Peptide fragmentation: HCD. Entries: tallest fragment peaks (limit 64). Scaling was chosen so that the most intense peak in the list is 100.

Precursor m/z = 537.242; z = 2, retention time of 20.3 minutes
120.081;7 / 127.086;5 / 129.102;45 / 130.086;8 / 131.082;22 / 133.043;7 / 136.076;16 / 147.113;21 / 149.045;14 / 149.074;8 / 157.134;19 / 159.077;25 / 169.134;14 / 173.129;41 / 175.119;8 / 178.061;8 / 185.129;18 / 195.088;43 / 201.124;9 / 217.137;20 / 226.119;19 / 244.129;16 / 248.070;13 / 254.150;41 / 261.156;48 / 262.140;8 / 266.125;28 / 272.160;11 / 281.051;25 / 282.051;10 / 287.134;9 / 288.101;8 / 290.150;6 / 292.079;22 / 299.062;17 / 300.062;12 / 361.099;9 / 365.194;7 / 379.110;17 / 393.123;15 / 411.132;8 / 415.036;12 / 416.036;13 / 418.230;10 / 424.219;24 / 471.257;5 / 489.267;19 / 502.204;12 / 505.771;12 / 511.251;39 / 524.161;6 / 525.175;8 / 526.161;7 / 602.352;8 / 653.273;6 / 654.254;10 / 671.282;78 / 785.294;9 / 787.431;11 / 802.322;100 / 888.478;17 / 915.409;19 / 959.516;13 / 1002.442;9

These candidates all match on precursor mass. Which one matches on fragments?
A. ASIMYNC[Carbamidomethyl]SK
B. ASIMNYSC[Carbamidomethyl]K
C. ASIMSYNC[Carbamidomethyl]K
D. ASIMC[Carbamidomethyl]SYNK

ASIMC[Carbamidomethyl]SYNK, option D.

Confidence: very strong, 99%
What each peak is:
147.113 y1+
261.156 y2+
424.219 y3+
511.251 y4+
671.282 y5+
802.322 y6+
915.409 y7+
1002.442 y8+
159.077 b2+
272.160 b3+
129.102 y1-H2O+
130.086 y1-NH3+
244.129 y2-NH3+
653.273 y5-H2O+
654.254 y5-NH3+
785.294 y6-NH3+
254.150 b3-H2O+
131.082 a2+
173.129 internal SI-CO
201.124 internal SI
248.070 internal C[Carbamidomethyl]S
292.079 internal MC[Carbamidomethyl]
361.099 internal MC[Carbamidomethyl]S-H2O
379.110 internal MC[Carbamidomethyl]S
393.123 internal C[Carbamidomethyl]SY-H2O
411.132 internal C[Carbamidomethyl]SY
525.175 internal C[Carbamidomethyl]SYN
133.043 C(cam) immonium
136.076 Y immonium